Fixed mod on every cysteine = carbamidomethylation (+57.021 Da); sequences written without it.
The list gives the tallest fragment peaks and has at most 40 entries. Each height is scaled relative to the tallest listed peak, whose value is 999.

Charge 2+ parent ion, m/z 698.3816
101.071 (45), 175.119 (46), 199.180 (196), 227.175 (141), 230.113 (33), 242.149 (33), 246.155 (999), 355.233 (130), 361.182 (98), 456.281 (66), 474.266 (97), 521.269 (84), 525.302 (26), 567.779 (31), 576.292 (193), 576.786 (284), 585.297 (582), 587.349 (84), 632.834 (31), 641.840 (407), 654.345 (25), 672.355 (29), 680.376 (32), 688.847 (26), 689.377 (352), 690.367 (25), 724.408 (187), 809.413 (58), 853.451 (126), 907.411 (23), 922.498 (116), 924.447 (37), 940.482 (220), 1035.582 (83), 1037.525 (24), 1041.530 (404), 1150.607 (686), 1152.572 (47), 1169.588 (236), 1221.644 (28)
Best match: ILQTSEHLLDAR (0.99)
Mods: none; Matched intensity: 97%; Backbone bonds with an ion: 11 of 11
Assigned peaks: {"y1": 175.12, "y2": 246.16, "y3": 361.18, "y4": 474.27, "y5": 587.35, "y6": 724.41, "y7": 853.45, "y8": 940.48, "y9": 1041.53, "y9 2+": 521.27, "y10": 1169.59, "y10 2+": 585.30, "y11 2+": 641.84, "b2": 227.18, "b3": 355.23, "b4": 456.28, "b6": 672.36, "b7": 809.41, "b8": 922.50, "b9": 1035.58, "b10": 1150.61, "b11": 1221.64, "y10-NH3": 1152.57, "y10-H2O 2+": 576.29, "y10-NH3 2+": 576.79, "y11-H2O 2+": 632.83, "b5-H2O": 525.30, "b6-H2O": 654.35, "a2": 199.18, "prec-H2O 2+": 689.38, "int. QT": 230.11, "int. LQ": 242.15, "Imm-Q": 101.07}

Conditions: Experimental condition: run type: standard. Method used for fragmentation: HCD. Origin: chemical peptide synthesis.